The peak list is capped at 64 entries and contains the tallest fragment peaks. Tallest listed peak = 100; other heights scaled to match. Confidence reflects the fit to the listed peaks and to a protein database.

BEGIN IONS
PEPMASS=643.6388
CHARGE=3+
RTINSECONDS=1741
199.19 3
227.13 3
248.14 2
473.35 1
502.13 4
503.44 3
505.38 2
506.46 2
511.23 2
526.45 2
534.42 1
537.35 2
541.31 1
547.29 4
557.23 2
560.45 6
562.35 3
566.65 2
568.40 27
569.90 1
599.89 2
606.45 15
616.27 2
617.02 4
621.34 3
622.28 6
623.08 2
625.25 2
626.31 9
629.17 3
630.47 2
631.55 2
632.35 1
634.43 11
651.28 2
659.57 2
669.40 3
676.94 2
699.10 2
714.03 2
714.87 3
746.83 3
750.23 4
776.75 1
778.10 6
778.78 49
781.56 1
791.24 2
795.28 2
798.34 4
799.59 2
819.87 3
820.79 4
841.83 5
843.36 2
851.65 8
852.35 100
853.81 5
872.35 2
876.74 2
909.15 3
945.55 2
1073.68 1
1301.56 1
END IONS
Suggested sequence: LLM[Oxidation]GAKPEAGM[Oxidation]EYEETK, firm
Molecular formula: C82H133N19O30S2
Calculated mass: 1927.8907 Da
Share of listed intensity explained: 53%
Source protein: Zinc finger 30C (zf30C, O44122)
Organism: Drosophila melanogaster
Order taken from the database: G4-K6, P7-G10, Y13-K17
Annotation:
669.40 → y5
798.34 → y6
945.55 → y7
778.78 → y14++
852.35 → y15++
568.40 → y15+++
227.13 → b2
630.47 → b6
199.19 → a2

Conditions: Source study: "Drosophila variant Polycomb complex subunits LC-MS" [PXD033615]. Material from Drosophila melanogaster was analysed. Sample details: material: embryo nuclear extract; time: 12 to 24 h embryos; treatment: bait Jarid2; genotype: BioTAP-tagged transgenic line; method: BioTAP-XL affinity purification. Digest: trypsin. Precursors were fragmented using CID. Fragment m/z values are accurate only to about 0.5.